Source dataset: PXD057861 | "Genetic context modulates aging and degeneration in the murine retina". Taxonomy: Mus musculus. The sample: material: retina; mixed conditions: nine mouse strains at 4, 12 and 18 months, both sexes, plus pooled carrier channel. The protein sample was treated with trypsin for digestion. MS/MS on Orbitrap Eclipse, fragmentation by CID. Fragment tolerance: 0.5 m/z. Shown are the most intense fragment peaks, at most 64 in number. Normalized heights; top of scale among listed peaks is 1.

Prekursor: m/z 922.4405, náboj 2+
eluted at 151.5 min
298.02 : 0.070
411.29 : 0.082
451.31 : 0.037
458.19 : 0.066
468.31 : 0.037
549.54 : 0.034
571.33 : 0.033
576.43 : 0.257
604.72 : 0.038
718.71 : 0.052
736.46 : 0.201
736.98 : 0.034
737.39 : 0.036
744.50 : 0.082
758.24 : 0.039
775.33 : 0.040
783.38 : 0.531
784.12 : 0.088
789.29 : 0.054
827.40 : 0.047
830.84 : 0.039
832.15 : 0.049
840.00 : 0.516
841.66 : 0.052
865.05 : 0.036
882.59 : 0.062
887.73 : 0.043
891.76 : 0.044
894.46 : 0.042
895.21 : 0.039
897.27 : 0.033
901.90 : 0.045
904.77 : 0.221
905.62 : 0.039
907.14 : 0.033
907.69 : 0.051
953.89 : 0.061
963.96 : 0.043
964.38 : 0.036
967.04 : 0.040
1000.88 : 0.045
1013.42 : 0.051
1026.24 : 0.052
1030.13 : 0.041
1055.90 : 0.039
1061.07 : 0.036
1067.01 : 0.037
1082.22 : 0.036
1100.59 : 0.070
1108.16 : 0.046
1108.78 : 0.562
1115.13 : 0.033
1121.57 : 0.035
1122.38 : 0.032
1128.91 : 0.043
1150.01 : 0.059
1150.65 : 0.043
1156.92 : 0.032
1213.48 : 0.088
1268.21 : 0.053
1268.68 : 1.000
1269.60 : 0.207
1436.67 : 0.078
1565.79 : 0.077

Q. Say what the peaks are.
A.
mz,ion
576.43,y5
736.46,y6 +C[+57.0215]
1100.59,y9 +C[+57.0215]GF
1213.48,y10 +L
468.31,b1 +[+304.2071]-Y
744.50,b3 +YL
904.77,b4 +C[+57.0215]
1108.78,b6 +GF
1268.68,b7 +C[+57.0215]
1436.67,b9 +PA
1565.79,b10 +E
905.62,b4 M+1
1269.60,b7 M+1

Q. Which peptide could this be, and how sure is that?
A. {"[+304.2071]-YYLC[+57.0215]GFC[+57.0215]PAELF": 0.99}

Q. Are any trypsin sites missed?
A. Count: 0.